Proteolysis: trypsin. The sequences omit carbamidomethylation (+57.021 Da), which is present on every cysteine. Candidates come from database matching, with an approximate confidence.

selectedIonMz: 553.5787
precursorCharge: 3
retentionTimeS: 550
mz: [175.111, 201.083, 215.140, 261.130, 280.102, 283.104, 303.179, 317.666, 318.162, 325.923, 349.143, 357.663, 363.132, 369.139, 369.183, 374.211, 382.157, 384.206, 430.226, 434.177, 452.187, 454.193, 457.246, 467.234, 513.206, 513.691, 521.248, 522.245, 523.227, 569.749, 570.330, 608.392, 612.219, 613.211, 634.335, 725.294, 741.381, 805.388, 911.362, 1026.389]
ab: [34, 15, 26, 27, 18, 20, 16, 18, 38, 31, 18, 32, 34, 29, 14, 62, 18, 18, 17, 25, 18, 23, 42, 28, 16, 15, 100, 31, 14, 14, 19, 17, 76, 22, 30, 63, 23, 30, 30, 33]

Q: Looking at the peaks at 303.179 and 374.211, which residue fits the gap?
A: Here the gap is 71.032, a match for alanine (A) with its residue mass of 71.037.

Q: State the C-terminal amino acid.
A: Arginine [R].

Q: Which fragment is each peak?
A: 303.179 (y2) | 374.211 (y3) | 521.248 (y4) | 261.130 (y4 2+) | 634.335 (y5) | 317.666 (y5 2+) | 805.388 (y7) | 452.187 (b4) | 612.219 (b5) | 725.294 (b6) | 911.362 (b8) | 513.206 (b9 2+) | 569.749 (b10 2+) | 457.246 (y4-CH4SO) | 570.330 (y5-CH4SO) | 363.132 (b3-H2O) | 434.177 (b4-H2O) | 522.245 (y4 13C)

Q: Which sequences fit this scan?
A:
- ENHACIEGNIM(+15.99)AQR 99%

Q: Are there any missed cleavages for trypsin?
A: Zero.

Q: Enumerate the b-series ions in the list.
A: b4, b5, b6, b8, b9 and b10.

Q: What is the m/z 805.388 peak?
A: The m/z 805.388 peak is y7, meaning the last 7 residues (GNIMAQR), charge 1+.